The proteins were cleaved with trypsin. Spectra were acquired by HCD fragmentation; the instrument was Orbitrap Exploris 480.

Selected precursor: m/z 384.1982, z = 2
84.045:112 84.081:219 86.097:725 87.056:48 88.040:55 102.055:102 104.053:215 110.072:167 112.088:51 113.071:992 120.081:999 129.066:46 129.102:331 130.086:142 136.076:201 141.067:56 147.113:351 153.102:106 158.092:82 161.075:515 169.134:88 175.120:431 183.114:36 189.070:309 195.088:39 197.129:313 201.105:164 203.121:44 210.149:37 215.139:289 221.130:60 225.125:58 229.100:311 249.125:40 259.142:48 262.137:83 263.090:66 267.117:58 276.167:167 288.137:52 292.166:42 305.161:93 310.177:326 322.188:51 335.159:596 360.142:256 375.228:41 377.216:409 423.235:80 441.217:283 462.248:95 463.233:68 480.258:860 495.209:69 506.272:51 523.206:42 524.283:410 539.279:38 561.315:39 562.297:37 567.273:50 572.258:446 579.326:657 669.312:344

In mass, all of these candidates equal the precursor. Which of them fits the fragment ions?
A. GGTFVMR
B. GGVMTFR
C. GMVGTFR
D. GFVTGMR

GMVGTFR, choice C.

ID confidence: confident
Assignments: 120.081 imm F, 480.258 y4, 579.326 y5, 161.075 a2, 175.120 y1, 189.070 b2, 104.053 imm M, 462.248 y4-H2O, 305.161 y2-NH3, 158.092 y1-NH3, 423.235 y3, 463.233 y4-NH3, 288.137 b3, 112.088 imm R-NH3, 322.188 y2, 561.315 y5-H2O, 562.297 y5-NH3